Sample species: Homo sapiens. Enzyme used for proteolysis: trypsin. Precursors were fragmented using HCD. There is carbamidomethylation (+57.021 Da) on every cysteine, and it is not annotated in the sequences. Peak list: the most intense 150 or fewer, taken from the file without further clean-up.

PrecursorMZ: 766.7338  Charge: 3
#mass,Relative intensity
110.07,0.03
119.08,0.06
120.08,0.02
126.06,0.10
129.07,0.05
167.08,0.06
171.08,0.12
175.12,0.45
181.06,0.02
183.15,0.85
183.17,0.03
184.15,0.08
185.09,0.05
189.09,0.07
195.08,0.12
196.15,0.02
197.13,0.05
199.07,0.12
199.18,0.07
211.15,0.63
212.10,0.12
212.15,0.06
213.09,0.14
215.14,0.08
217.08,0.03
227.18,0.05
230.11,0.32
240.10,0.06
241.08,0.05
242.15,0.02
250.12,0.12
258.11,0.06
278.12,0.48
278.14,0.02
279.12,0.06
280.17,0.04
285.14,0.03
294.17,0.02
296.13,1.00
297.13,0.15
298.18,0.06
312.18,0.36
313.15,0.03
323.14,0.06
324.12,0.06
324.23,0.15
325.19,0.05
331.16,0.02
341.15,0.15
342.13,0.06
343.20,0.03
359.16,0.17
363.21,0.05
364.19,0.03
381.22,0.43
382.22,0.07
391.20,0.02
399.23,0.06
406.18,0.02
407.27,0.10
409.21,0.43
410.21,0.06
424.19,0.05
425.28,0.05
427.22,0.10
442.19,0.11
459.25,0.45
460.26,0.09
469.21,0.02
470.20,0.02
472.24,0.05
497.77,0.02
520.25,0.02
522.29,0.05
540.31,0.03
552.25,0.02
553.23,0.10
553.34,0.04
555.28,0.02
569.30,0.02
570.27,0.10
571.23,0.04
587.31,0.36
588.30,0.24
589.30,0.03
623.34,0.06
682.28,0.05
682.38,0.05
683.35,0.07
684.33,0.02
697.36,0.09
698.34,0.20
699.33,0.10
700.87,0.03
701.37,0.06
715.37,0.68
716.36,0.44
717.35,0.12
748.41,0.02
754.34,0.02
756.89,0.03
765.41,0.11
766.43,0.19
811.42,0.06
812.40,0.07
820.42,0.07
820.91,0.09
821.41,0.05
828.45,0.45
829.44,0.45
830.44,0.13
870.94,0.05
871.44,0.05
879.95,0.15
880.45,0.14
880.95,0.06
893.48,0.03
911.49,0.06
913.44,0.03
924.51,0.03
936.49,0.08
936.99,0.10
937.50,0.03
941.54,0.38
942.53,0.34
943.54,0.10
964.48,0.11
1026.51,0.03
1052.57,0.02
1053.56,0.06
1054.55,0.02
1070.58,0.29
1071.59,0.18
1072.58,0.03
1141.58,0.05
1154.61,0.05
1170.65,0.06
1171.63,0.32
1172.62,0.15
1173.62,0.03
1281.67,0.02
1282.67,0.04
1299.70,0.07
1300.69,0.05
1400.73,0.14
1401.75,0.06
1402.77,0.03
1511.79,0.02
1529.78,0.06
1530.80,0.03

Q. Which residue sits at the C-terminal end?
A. R, that is, arginine.

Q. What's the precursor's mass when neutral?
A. (m/z − 1.00728) × 3 = 2297.180 Da.

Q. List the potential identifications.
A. ESPLLTQETQTQ[+0.9840]LLQQFHR 0.99

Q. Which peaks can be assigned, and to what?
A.
110.07  H immonium
120.08  F immonium
167.08  SP-H2O internal
175.12  y1
183.15  PL-CO internal
184.15  PL-CO internal 13C
185.09  SP internal
189.09  a2
197.13  LT-H2O internal
199.07  b2-H2O
199.18  LL-CO internal
211.15  PL internal
212.10  TQ-H2O internal
212.15  PL internal 13C
215.14  LT internal
217.08  b2
227.18  LL internal
230.11  TQ internal
240.10  QE-H2O internal
242.15  LQ internal
258.11  QE internal
280.17  SPL-H2O internal
294.17  y2-H2O
296.13  b3-H2O
297.13  b3-H2O 13C
298.18  SPL internal
312.18  y2
313.15  TQT-H2O internal
324.23  PLL internal
325.19  LTQ-H2O internal
331.16  TQT internal
341.15  TQE-H2O internal
343.20  LTQ internal
359.16  TQE internal
399.23  a4
409.21  b4-H2O
410.21  b4-H2O 13C
425.28  PLLT internal
427.22  b4
459.25  y3
472.24  LTQE internal
522.29  b5-H2O
540.31  b5
553.34  PLLTQ internal
569.30  y4-H2O
587.31  y4
623.34  b6-H2O
682.38  PLLTQE internal
698.34  y5-NH3
700.87  y11(2+)
715.37  y5
820.42  y13-H2O(2+)
820.91  y13-NH3(2+)
821.41  y13-NH3(2+) 13C
828.45  y6
870.94  y14-H2O(2+)
879.95  y14(2+)
880.45  y14(2+) 13C
880.95  y14(2+) 13C2
924.51  y7-NH3
936.49  y15(2+)
936.99  y15(2+) 13C
937.50  y15(2+) 13C2
941.54  y7
1053.56  y8-NH3
1070.58  y8
1071.59  y8 13C
1154.61  y9-NH3
1171.63  y9
1281.67  y10-H2O
1282.67  y10-NH3
1299.70  y10
1400.73  y11
1529.78  y12

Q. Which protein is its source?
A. Matrix metalloproteinase-26 (MMP26, Q9NRE1), residues 45 to 63.